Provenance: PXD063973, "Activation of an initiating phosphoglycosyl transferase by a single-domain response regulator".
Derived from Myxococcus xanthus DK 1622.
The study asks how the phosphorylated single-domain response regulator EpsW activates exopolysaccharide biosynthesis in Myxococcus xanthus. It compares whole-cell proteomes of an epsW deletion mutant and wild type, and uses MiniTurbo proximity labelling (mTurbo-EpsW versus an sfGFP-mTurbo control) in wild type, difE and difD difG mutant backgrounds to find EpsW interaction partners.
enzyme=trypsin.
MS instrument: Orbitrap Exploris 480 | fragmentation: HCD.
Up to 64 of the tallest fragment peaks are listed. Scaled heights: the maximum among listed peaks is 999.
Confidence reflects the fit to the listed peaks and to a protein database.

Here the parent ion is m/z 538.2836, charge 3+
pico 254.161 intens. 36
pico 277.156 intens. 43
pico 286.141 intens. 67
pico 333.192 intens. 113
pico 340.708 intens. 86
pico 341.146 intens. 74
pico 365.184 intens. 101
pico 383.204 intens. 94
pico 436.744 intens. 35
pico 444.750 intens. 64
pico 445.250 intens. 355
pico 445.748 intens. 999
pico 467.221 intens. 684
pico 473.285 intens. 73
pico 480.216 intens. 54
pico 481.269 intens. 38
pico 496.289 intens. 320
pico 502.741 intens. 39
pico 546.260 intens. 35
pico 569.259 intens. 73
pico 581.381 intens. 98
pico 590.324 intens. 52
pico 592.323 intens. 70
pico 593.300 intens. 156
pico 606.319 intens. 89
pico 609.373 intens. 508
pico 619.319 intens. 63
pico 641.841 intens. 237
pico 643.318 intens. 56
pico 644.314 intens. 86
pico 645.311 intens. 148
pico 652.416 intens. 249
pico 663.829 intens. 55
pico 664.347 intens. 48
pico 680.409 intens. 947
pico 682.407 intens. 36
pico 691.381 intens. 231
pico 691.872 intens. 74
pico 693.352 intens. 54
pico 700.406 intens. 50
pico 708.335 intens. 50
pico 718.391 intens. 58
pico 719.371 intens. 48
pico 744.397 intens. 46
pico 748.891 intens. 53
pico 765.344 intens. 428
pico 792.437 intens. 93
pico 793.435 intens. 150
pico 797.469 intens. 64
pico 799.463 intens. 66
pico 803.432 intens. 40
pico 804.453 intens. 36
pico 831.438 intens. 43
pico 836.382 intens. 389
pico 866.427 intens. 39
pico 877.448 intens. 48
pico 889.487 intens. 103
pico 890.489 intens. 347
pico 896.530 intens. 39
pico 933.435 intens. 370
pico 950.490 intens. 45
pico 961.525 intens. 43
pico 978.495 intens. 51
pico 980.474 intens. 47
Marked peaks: 365.184 is y3; 480.216 is y4; 593.300 is y5; 765.344 is y7; 836.382 is y8; 933.435 is y9; 467.221 is y9²⁺; 502.741 is y10²⁺; 254.161 is b2; 383.204 is b3; 496.289 is b4; 609.373 is b5; 680.409 is b6; 340.708 is b6²⁺; 444.750 is b9-NH3²⁺; 581.381 is a5; 652.416 is a6; 286.141 is internal GDL; 341.146 is internal PAGD; 569.259 is internal PAGDLD
Candidate: RPEILAPAGDLDSMK (almost certain)
Modified residues: none; Precursor error: -0.0 ppm; Bonds covered: 10 of 14; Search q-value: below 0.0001; Species: Myxococcus xanthus
Likely also present: GRVTVIGGGVVGLC(+57.02)AAK (3+), giving 619.319 is y6; 718.391 is y7; 797.469 is b9; 896.530 is b10